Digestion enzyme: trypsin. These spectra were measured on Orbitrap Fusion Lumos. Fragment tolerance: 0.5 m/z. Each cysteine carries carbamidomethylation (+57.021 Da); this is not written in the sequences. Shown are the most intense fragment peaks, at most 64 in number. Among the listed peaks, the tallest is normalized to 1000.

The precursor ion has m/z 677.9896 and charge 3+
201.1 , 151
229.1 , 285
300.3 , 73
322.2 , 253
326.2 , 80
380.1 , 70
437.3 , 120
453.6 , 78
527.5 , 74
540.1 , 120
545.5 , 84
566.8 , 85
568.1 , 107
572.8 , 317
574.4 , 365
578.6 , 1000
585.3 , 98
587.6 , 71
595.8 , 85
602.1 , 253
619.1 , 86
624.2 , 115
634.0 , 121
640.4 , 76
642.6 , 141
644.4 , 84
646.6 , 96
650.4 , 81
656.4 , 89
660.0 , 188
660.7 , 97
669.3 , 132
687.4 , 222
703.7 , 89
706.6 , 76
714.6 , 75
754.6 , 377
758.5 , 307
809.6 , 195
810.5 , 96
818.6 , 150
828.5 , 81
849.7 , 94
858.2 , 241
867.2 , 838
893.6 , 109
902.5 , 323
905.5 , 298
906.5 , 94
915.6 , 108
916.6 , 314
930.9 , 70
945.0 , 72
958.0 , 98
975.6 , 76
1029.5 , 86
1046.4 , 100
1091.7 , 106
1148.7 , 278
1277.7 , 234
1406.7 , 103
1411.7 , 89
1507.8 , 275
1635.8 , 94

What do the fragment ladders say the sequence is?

Precursor record: m/z 677.9896 | charge 3+ | neutral mass 2030.947 Da.

Start at 19.018 (water plus a proton) and follow the y series from the C-terminus:
y2 322.2: +303.2 = a gap (could be F + R, or M(+15.99) + R, in either order)
y3 437.3: +115.1 = D
y4 574.4: +137.1 = H
y5 687.4: +113.0 = L/I
y6 758.5: +71.1 = A
y7 905.5: +147.0 = F
y8 1091.7: +186.2 = W
y9 1148.7: +57.0 = G
y10 1277.7: +129.0 = E
y11 1406.7: +129.0 = E
y12 1507.8: +101.1 = T
y13 1635.8: +128.0 = K/Q
From the final y ion to the whole peptide (MH+): 396.2 = a stretch of undetermined residues

With a proton (1.007) as the starting point, the b ladder from the N-terminus reads:
b2 229.1: +228.1 = a gap (could be D + L/I, or E + V, or M + P, or N + N, in either order)
b3 300.3: +71.2 = A

Given the precursor mass, the b ion at 300.3 and the y ion at 1635.8 break bonds that are 96.9 apart: P

Result: [gap 228.1]AP(K/Q)TEEGWFALHD[gap 303.2], incomplete where a mass is shown. L stands for leucine or isoleucine, which have the same mass.

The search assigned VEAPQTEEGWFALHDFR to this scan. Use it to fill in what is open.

228.1 = VE (calculated 228.111)
303.2 = FR (calculated 303.170)
The whole peptide comes to 2030.949 Da, against 2030.947 measured.

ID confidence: 0.99
Fragment annotation: a2 (201.1), b2 (229.1), b3 (300.3), y2 (322.2), y6++ (380.1), y3 (437.3), y7++ (453.6), y4 (574.4), y14+++ (578.6), y15+++ (602.1), y5-H2O (669.3), y5 (687.4), y12++ (754.6), y6 (758.5), y13-H2O++ (809.6), y13++ (818.6), y14-H2O++ (858.2), y14++ (867.2), y15-H2O++ (893.6), y15++ (902.5), y7 (905.5), y7 M+1 (906.5), y16-H2O++ (958.0), y8 (1091.7), y9 (1148.7), y10 (1277.7), y11 (1406.7), y12 (1507.8), y13 (1635.8)